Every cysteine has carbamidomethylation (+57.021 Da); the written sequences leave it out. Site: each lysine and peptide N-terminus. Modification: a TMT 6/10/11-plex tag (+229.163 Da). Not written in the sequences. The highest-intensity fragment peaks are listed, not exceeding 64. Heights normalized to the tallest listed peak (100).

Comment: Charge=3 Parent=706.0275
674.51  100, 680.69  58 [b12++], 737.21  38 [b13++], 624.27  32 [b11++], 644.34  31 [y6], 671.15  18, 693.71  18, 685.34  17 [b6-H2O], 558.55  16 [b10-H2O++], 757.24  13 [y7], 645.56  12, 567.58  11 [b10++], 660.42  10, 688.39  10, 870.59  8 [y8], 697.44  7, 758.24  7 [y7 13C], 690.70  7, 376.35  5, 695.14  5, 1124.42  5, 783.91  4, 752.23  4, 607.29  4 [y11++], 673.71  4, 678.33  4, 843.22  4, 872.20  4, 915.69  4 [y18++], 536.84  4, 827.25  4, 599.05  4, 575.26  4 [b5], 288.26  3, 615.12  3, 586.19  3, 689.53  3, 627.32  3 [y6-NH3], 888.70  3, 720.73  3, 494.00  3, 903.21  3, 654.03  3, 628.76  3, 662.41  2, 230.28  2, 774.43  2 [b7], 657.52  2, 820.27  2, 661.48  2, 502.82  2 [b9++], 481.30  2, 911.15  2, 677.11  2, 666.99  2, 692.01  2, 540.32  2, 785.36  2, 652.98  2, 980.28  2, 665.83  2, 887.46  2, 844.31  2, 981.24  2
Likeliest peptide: GGGSSQAETELLIPDEAGR (90%)
Mods: only the fixed ones
Chemical formula: C85[13C]4H147N24[15N]O34
Theoretical neutral mass: 2115.0647 Da
Mass error: -1.9 ppm
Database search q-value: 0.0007
Protein's organism: Homo sapiens
Residues whose order the peaks leave open: G2-S5, Q6-A7, P14-R19

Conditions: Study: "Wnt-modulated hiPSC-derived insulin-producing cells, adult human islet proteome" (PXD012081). In terms of species, the sample is from Homo sapiens. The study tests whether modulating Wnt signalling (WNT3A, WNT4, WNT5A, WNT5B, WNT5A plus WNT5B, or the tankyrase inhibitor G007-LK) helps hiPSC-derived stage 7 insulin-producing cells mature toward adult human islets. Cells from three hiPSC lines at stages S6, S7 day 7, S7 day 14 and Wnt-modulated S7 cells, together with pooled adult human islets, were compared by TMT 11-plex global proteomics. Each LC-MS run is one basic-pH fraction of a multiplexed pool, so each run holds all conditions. Sample conditions: run type: fraction series; material: hiPSC-derived pancreatic endocrine cells and adult pancreatic islets (mixed in TMT pool); extract: basic pH reversed-phase peptide fraction. The digest was prepared with trypsin. The fragmentation method was CID, and the measurements were made on Orbitrap Fusion. The fragment scans are low resolution (about ±0.5 m/z).